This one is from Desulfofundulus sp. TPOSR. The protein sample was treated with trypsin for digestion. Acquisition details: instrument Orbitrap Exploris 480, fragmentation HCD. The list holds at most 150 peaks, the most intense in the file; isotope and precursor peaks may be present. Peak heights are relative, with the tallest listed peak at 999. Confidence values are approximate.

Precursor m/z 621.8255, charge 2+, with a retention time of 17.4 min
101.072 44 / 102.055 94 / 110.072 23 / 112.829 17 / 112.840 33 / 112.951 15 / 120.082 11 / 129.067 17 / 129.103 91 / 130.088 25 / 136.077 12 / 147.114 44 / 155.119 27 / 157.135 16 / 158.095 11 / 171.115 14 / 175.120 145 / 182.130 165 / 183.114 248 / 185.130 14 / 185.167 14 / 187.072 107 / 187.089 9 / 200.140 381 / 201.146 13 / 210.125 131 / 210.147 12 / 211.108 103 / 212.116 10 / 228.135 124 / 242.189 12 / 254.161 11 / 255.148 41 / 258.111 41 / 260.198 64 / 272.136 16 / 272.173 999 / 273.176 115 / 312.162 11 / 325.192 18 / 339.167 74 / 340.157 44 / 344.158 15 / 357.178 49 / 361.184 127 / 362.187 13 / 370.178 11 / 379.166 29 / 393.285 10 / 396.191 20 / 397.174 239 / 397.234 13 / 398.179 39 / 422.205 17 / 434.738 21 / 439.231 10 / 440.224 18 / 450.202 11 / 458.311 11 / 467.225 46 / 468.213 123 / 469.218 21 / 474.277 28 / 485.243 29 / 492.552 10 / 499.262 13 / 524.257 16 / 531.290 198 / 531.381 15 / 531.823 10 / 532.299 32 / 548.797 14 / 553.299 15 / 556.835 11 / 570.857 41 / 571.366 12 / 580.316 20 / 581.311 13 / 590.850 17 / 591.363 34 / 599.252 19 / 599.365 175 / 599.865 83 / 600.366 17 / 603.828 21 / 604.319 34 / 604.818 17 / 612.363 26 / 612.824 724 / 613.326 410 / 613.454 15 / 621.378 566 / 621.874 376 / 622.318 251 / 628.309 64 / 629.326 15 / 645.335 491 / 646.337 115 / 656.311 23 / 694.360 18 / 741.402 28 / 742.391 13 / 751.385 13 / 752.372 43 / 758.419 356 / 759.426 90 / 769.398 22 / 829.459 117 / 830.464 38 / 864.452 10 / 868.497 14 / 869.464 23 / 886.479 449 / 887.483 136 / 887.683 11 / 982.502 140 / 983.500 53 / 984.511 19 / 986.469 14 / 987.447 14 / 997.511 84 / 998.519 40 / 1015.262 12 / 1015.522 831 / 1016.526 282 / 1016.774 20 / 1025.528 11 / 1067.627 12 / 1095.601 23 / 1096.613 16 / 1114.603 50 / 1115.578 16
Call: QVEGAINGIGER (prob. 90%)
Mods: none; Molecular formula: C51H87N17O19; Precursor neutral mass: 1241.636 Da; Termini: one end was not made by the enzyme
Peak identities: 101.072 [a1], 102.055 [imm(E)], 129.067 [internal-GA], 157.135 [internal-AI-CO], 158.095 [y1-NH3], 171.115 [internal-GI], 175.120 [y1], 185.130 [internal-AI], 187.072 [internal-EG], 200.140 [a2], 201.146 [a2+i], 210.125 [b2-H2O], 211.108 [b2-NH3], 228.135 [b2], 258.111 [internal-EGA], 339.167 [b3-H2O], 340.157 [b3-NH3], 344.158 [y3-NH3], 357.178 [b3], 361.184 [y3], 362.187 [y3+i], 396.191 [b4-H2O], 397.174 [b4-NH3], 398.179 [b4-NH3+i], 434.738 [y9-H2O^2], 467.225 [b5-H2O], 468.213 [b5-NH3], 469.218 [b5-NH3+i], 474.277 [y4], 485.243 [b5], 499.262 [y10-H2O^2], 531.290 [y5], 548.797 [y11-H2O^2], 580.316 [b6-H2O], 612.824 [parent-H2O^2], 613.326 [parent-H2O^2+i], 628.309 [y6-NH3], 645.335 [y6], 646.337 [y6+i], 694.360 [b7-H2O], 741.402 [y7-NH3], 751.385 [b8-H2O], 752.372 [b8-NH3], 758.419 [y7], 759.426 [y7+i], 769.398 [b8], 829.459 [y8], 830.464 [y8+i], 864.452 [b9-H2O], 886.479 [y9], 887.483 [y9+i], 997.511 [y10-H2O], 998.519 [y10-H2O+i], 1015.522 [y10], 1016.526 [y10+i], 1114.603 [y11]